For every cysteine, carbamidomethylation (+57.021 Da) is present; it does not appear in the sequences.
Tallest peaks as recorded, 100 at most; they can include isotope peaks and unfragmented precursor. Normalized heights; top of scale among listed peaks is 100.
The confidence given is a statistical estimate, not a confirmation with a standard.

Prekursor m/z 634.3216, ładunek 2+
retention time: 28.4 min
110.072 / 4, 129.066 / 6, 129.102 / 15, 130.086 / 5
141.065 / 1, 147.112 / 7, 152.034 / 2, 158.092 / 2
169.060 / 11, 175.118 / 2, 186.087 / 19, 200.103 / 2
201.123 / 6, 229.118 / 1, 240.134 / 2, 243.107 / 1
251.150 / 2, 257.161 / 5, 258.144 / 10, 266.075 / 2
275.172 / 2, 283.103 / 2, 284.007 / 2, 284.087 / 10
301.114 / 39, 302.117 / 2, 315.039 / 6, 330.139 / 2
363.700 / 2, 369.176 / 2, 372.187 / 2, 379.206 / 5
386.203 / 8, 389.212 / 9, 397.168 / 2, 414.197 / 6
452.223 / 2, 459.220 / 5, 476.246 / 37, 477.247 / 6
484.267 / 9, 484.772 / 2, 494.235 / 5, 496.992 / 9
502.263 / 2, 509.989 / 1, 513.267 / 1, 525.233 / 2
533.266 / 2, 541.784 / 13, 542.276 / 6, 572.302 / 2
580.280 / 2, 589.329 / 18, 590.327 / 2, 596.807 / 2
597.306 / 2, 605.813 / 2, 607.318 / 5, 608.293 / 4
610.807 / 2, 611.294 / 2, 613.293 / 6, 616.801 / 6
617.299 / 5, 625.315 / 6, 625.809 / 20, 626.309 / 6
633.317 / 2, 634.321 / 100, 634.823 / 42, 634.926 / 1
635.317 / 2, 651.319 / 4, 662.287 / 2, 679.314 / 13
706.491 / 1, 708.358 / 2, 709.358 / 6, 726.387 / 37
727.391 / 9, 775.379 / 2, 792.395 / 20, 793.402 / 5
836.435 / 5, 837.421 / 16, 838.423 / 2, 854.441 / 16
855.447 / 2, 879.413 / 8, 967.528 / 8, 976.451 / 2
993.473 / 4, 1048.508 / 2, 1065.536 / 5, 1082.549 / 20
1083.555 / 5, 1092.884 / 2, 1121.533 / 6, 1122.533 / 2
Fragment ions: y1 (147.11), y2 (275.17), y3 (389.21), y4 (476.25), y5 (589.33), y6 (726.39), y6²⁺ (363.70), y7 (854.44), y8 (967.53), y8²⁺ (484.27), y9 (1082.55), y9²⁺ (541.78), y10²⁺ (605.81), b2 (186.09), b3 (301.11), b4 (414.20), b6 (679.31), b7 (792.40), b9 (993.47), b10 (1121.53), y1-H2O (129.10), y1-NH3 (130.09), y2-H2O (257.16), y2-NH3 (258.14), y3-NH3 (372.19), y4-NH3 (459.22), y5-NH3 (572.30), y6-NH3 (709.36), y7-H2O (836.44), y7-NH3 (837.42), y9-NH3 (1065.54), y9-NH3²⁺ (533.27), y10-H2O²⁺ (596.81), b2-NH3 (169.06), b3-H2O (283.10), b3-NH3 (284.09), b4-NH3 (397.17), b5-NH3 (525.23), b6-NH3 (662.29), b7-NH3 (775.38), b9-NH3 (976.45), a2 (158.09), a4 (386.20), a6 (651.32), prec-H2O²⁺ (625.32), prec-NH3²⁺ (625.81), prec²⁺ (634.32), IS internal (201.12), DL internal (229.12), NQ internal (243.11), HI internal (251.15), SNQ internal (330.14), LQH internal (379.21), HISN internal (452.22), DLQH internal (494.24), imm(H) (110.07), b3 isotope (302.12), y4 isotope (477.25), y8²⁺ isotope (484.77), y10-H2O²⁺ isotope (597.31), prec-NH3²⁺ isotope (626.31), prec²⁺ isotope (634.82), y6 isotope (727.39), b7 isotope (793.40), y7-NH3 isotope (838.42), y7 isotope (855.45), y9 isotope (1083.56), b10 isotope (1122.53)
Proposed peptide: GQDLQHISNQK (99%)
Bonds covered: 10 of 10
Species: Homo sapiens
Neutral mass: 1266.629 Da

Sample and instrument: Taxon: Homo sapiens. Frag. method: HCD.